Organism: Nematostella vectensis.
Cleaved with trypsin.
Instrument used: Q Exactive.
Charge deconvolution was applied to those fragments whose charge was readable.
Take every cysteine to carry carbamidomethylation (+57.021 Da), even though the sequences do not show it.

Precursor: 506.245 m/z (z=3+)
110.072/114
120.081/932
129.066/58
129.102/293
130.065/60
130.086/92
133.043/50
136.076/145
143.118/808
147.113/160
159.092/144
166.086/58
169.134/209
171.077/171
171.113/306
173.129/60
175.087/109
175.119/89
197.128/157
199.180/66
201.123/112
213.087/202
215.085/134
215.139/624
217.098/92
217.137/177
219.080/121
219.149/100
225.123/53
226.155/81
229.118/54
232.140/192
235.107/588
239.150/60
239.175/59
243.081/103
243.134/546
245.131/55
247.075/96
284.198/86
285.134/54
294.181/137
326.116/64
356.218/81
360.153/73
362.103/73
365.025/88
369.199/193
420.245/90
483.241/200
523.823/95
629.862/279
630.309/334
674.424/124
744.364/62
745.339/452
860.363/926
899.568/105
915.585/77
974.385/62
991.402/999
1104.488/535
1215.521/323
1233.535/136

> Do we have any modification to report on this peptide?
Nope.

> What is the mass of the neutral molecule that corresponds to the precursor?
Applying (m/z − 1.00728) × 3 yields 1515.713 Da.

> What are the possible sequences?
GLLELMDDFNHGR
ID confidence: 0.99

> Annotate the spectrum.
110.072 = immonium H; 120.081 = immonium F; 143.118 = a2; 171.113 = b2; 175.119 = y1; 215.139 = int LE-CO; 217.137 = int LM-CO; 219.080 = int MD-CO; 225.123 = int LE-H2O; 232.140 = y2; 243.134 = int LE; 245.131 = int LM; 247.075 = int MD; 284.198 = b3; 356.218 = int LLE; 362.103 = int MDD; 369.199 = y3; 483.241 = y4; 630.309 = y5; 745.339 = y6; 860.363 = y7; 974.385 = y8-NH3; 991.402 = y8; 1104.488 = y9; 1215.521 = y10-H2O; 1233.535 = y10

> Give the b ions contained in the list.
b2 and b3.

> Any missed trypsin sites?
Zero missed sites.

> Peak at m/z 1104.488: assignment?
Assignment for m/z 1104.488: y9, i.e. the last 9 residues (LMDDFNHGR), charge 1+.

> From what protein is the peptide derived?
Coiled-coil domain-containing protein 28B (NEMVEDRAFT_v1g112493, A7SBS7), residues 17 to 29.